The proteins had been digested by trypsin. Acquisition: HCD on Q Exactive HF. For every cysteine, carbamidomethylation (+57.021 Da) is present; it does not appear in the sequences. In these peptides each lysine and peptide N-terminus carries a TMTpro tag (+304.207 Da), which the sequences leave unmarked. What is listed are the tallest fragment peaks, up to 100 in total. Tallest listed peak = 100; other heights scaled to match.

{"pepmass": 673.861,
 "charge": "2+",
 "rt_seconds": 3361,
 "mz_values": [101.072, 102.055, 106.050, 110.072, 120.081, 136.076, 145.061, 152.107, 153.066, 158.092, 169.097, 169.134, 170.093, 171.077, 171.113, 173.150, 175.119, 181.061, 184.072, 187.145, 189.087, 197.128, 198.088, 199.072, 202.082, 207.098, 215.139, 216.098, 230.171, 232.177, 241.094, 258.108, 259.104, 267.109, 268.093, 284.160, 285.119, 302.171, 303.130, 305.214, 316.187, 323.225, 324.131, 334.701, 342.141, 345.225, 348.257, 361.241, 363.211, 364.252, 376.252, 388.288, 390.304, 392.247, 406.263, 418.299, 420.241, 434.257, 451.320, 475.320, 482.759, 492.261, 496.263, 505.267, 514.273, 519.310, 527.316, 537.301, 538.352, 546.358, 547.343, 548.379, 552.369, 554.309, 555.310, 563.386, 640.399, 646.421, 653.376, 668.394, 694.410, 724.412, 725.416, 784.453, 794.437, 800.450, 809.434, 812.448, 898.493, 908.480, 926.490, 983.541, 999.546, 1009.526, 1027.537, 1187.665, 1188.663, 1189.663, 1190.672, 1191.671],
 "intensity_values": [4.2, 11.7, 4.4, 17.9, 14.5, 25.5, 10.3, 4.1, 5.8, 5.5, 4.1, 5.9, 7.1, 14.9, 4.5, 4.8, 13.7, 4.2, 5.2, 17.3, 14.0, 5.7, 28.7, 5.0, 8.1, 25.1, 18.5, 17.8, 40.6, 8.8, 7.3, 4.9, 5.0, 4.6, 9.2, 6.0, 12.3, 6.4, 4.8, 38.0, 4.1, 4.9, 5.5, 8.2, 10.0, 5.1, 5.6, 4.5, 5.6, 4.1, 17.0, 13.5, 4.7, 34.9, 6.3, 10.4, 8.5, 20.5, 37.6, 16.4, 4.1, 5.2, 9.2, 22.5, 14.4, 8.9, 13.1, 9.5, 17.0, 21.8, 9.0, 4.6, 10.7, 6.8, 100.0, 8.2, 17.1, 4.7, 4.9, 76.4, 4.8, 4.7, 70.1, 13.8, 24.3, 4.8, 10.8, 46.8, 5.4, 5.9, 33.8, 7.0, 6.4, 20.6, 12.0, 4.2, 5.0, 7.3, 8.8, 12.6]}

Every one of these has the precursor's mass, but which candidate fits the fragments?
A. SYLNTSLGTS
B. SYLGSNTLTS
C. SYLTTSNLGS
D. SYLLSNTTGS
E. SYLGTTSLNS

B, namely SYLGSNTLTS. Series b and y, matched ions: 5 for A, 9 for B, 4 for C, 4 for D and 5 for E.

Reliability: 0.99
Peaks accounted for: y1 = 106.050, y2 = 207.098, b1 = 392.247, b2 = 555.310, b3 = 668.394, b4 = 725.416, b5 = 812.448, b6 = 926.490, b7 = 1027.537, y2-H2O = 189.087, y3-H2O = 302.171, b2-H2O = 537.301, b5-H2O = 794.437, b6-H2O = 908.480, b7-H2O = 1009.526, a1 = 364.252, a2 = 527.316, a3 = 640.399, a5 = 784.453, a6 = 898.493, a7 = 999.546, internal GSN-H2O = 241.094, internal GSN = 259.104, internal SNT-H2O = 285.119, internal SNT = 303.130, internal TLT = 316.187, Y immonium = 136.076, tag ion = 305.214